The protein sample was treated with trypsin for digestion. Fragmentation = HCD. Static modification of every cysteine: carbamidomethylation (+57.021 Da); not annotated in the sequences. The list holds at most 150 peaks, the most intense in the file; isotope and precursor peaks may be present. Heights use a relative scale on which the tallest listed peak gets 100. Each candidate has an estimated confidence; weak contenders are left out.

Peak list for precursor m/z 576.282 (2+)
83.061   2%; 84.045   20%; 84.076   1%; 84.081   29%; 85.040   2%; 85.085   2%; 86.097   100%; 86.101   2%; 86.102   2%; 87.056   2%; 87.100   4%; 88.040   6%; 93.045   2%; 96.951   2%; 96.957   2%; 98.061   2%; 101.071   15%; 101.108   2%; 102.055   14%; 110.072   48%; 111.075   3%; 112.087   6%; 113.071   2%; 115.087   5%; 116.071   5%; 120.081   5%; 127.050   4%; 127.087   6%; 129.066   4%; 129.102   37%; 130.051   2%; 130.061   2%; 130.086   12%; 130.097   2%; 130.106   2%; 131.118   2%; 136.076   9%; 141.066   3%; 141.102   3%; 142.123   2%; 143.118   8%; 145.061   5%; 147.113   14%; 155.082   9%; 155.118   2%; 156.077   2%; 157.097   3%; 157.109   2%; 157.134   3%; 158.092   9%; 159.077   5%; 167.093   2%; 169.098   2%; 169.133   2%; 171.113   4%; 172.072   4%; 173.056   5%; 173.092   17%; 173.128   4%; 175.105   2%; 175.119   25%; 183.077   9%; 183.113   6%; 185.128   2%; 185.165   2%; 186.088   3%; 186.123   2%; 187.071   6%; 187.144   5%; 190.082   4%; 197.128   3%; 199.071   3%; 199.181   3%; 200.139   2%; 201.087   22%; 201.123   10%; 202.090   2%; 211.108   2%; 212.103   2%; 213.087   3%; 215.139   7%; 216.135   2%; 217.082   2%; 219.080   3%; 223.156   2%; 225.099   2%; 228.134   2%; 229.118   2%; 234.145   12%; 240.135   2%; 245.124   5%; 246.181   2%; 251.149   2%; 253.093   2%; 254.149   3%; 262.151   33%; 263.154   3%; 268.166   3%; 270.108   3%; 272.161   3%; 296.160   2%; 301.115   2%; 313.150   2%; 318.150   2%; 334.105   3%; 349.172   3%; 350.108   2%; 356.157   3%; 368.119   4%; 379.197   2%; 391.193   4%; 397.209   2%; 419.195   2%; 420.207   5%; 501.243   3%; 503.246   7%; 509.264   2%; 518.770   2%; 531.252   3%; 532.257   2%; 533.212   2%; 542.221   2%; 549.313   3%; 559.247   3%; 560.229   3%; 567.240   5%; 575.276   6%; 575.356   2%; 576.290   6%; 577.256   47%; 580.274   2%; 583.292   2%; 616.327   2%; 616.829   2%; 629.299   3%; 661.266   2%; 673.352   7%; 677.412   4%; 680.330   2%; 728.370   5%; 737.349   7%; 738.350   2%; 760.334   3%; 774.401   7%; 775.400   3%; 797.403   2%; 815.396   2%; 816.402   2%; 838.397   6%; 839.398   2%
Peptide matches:
* EAITGIM[Oxidation]ADSK (very strong)
Modifications: oxidation on M7 | Elemental formula: C47H82N12O19S | Calculated monoisotopic mass: 1150.5540 Da | Matched intensity: 42% | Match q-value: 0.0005 | Order not fixed by the main ion series: E1-A2
Interpreted peaks: 86.10 = immonium L/I | 129.10 = y(1)-H2O | 84.08 = immonium K-NH3 | 201.09 = b(2) | 84.05 = immonium E-H2O | 173.09 = a(2) | 147.11 = y(1) | 102.06 = a(1) | 234.15 = y(2) | 130.09 = y(1)-NH3 | 183.08 = b(2)-H2O | 774.40 = y(8)-CH4SO | 673.35 = y(7)-CH4SO | 503.25 = y(10)-NH3++ | 737.35 = y(7) | 838.40 = y(8) | 88.04 = immonium D | 567.24 = y(5) | 420.21 = y(4) | 775.40 = y(8)-CH4SO isotope | 272.16 = ITG internal | 254.15 = ITG-H2O internal | 334.11 = M[Oxidation]AD internal | 349.17 = y(3) | 397.21 = b(4)-H2O | 738.35 = y(7) isotope | 680.33 = y(6) | 839.40 = y(8) isotope | 318.15 = GIM[Oxidation] internal | 616.33 = y(6)-CH4SO | 85.09 = immonium K-NH3 isotope | 419.20 = TGIM[Oxidation] internal | 101.11 = immonium K | 296.16 = b(3)-H2O | 216.14 = y(2)-H2O | 202.09 = b(2) isotope